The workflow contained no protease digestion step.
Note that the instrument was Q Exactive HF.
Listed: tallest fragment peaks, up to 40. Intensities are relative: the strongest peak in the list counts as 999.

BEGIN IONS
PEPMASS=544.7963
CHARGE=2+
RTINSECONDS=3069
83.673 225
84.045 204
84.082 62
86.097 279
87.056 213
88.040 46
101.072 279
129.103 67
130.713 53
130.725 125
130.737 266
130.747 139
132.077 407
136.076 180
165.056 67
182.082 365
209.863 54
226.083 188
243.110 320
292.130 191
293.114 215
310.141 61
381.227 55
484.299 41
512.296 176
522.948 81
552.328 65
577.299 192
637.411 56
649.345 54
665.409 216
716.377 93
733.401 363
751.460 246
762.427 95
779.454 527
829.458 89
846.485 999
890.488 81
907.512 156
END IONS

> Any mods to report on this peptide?
None.

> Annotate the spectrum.
y_1 = 182.08, y_2 = 310.14, y_5 = 577.30, y_6 = 733.40, y_7 = 846.49, b_2 = 243.11, b_4 = 512.30, b_7 = 779.45, b_8 = 907.51, y_2-H2O = 292.13, y_2-NH3 = 293.11, y_6-NH3 = 716.38, y_7-NH3 = 829.46, b_2-NH3 = 226.08, b_6-NH3 = 649.35, b_7-NH3 = 762.43, b_7-H2O++ = 381.23, b_8-NH3 = 890.49, a_1 = 87.06, a_4 = 484.30, a_7 = 751.46, immonium Q-NH3 = 84.05, immonium L/I = 86.10, immonium Q = 101.07, immonium Y = 136.08

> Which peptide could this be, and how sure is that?
NQIRPGLQY (99%)

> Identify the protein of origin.
Spermatid perinuclear RNA-binding protein (STRBP, Q96SI9), residues 396 to 404.